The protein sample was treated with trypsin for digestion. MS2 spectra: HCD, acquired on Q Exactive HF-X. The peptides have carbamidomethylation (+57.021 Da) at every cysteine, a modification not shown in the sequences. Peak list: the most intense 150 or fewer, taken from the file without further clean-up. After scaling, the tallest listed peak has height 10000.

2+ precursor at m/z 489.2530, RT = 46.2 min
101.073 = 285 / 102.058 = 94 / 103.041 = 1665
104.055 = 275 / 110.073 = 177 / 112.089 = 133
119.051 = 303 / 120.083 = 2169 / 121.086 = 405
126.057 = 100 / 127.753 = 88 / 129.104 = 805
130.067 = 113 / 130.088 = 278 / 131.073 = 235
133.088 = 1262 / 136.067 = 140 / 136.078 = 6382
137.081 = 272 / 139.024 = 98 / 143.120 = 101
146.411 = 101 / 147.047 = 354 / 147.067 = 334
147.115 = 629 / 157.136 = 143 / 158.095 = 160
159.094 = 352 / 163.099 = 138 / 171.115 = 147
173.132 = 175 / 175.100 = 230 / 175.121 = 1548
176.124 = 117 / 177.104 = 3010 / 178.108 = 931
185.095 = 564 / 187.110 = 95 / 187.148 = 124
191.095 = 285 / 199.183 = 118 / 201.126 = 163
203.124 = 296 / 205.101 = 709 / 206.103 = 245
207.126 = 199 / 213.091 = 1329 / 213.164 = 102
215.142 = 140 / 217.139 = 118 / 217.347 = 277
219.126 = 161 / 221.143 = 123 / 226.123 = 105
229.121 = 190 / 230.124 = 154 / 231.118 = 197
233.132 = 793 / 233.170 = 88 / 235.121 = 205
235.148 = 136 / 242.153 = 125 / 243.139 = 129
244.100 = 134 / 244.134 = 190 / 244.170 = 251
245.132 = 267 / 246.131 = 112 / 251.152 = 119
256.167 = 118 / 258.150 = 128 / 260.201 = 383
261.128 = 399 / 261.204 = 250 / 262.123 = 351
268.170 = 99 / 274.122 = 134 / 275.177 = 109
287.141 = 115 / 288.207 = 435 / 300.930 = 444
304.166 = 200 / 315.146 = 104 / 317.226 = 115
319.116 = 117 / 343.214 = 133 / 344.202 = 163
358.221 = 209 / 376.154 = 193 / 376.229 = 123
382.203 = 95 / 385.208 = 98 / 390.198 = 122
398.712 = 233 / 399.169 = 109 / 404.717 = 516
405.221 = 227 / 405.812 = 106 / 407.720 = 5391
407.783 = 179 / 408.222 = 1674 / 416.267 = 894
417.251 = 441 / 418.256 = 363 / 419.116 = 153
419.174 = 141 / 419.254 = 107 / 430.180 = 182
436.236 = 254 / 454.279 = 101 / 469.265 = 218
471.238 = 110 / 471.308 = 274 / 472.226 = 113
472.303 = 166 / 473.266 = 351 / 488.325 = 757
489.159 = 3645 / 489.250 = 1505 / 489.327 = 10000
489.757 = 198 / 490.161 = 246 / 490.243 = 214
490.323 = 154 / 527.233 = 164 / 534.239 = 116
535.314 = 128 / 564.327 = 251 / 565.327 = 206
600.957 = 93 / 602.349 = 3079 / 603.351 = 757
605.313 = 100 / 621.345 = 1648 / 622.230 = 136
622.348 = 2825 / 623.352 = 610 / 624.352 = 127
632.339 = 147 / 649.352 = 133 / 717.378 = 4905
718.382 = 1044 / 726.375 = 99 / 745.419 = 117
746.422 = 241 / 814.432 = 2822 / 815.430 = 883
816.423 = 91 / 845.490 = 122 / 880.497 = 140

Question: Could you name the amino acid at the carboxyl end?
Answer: Arginine [R].

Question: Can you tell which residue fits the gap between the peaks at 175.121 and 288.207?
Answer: gap=113.086; residue=leucine or isoleucine (L/I); residue mass=113.084

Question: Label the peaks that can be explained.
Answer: 175.121 [y1] | 288.207 [y2] | 416.267 [y3] | 602.349 [y4] | 717.378 [y5] | 814.432 [y6] | 407.720 [y6²⁺] | 261.128 [b2] | 376.154 [b3] | 158.095 [y1-NH3] | 398.712 [y6-H2O²⁺] | 233.132 [a2] | 489.250 [parent²⁺] | 185.095 [internal PD-CO] | 213.091 [internal PD] | 242.153 [internal QL] | 399.169 [internal PDW] | 430.180 [internal DWQ] | 527.233 [internal PDWQ] | 101.073 [immonium Q] | 112.089 [immonium R-NH3] | 136.078 [immonium Y] | 159.094 [immonium W] | 137.081 [immonium Y iso1] | 176.124 [y1 iso1] | 408.222 [y6²⁺ iso1] | 603.351 [y4 iso1] | 718.382 [y5 iso1] | 815.430 [y6 iso1]

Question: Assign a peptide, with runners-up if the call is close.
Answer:
1. YPDWQLR (99%)

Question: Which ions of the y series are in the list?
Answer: y1, y2, y3, y4, y5 and y6.

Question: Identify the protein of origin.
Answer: Glycosyltransferase family 4 protein (CNY62_02900, A0A1D2KXV3, Brochothrix thermosphacta), residues 236 to 242.

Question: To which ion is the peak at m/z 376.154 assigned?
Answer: At m/z 376.154 the ion is b3, which denotes the first 3 residues (YPD), charge 1+.

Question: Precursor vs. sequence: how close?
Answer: Error +15.1 ppm vs. calculated m/z 489.2456.